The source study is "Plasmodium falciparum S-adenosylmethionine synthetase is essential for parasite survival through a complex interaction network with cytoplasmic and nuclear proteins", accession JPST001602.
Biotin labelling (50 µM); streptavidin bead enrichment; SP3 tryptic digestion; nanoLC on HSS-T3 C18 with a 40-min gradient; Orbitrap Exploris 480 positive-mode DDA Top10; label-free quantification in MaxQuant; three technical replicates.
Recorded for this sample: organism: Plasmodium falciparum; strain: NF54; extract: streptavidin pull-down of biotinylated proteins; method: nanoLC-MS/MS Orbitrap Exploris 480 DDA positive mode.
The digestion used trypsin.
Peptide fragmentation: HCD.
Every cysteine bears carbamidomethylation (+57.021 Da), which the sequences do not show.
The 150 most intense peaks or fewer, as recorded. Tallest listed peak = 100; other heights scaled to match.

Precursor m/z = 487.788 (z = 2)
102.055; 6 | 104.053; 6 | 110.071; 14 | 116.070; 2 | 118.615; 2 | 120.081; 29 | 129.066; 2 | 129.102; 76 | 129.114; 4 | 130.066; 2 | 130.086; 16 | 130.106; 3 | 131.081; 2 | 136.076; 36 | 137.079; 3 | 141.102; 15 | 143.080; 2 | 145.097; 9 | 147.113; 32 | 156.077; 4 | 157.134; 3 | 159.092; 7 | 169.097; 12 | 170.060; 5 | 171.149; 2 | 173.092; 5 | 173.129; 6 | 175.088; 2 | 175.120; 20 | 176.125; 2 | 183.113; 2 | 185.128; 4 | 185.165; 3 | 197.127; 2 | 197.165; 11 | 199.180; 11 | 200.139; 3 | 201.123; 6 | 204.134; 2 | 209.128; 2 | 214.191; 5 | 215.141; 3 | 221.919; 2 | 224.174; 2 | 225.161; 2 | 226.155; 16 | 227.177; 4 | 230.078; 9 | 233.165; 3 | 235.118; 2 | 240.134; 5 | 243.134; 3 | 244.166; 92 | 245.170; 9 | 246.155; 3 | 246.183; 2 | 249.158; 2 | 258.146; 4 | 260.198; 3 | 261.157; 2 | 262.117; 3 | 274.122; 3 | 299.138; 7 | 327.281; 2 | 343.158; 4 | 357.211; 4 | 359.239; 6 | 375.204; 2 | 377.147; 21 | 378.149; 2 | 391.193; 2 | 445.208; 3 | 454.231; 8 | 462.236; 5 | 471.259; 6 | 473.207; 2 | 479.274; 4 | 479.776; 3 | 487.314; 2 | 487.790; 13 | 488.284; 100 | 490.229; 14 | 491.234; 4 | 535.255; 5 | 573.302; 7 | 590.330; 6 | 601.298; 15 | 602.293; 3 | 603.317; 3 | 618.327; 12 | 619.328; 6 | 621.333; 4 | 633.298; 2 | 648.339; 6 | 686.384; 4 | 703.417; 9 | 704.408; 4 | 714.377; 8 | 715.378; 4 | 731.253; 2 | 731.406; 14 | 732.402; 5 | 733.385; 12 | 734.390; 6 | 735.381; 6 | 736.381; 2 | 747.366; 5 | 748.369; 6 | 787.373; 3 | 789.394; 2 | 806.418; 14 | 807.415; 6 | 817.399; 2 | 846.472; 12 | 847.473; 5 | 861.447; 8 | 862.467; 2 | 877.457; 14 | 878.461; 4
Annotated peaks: 147.113 -> y1 +K | 244.166 -> y2 +P | 733.385 -> y6 | 846.472 -> y7 +I | 357.211 -> b3 +KID | 471.259 -> b4 +N | 618.327 -> b5 +F | 731.406 -> b6 +I | 129.102 -> y1-18 | 130.086 -> y1-17 | 226.155 -> y2-18 | 224.174 -> b2-18 | 225.161 -> b2-17 | 454.231 -> b4-17 | 601.298 -> b5-17 | 714.377 -> b6-17 | 214.191 -> a2 | 590.330 -> a5 | 703.417 -> a6 | 479.274 -> parent-17^2+ | 487.790 -> parent^2+ | 375.204 -> internal-NFI | 377.147 -> internal-DNF | 490.229 -> internal-IDNF | 120.081 -> imm. F | 245.170 -> y2 isotope | 378.149 -> internal-DNF isotope | 479.776 -> parent-17^2+ isotope | 491.234 -> internal-IDNF isotope | 619.328 -> b5 isotope | 715.378 -> b6-17 isotope | 732.402 -> b6 isotope | 734.390 -> y6 isotope | 847.473 -> y7 isotope
ID: KIDNFIPK, probability 99%
Modifications: none
Calculated monoisotopic mass: 973.5597 Da
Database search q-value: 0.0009
Order not shown by the fragments: none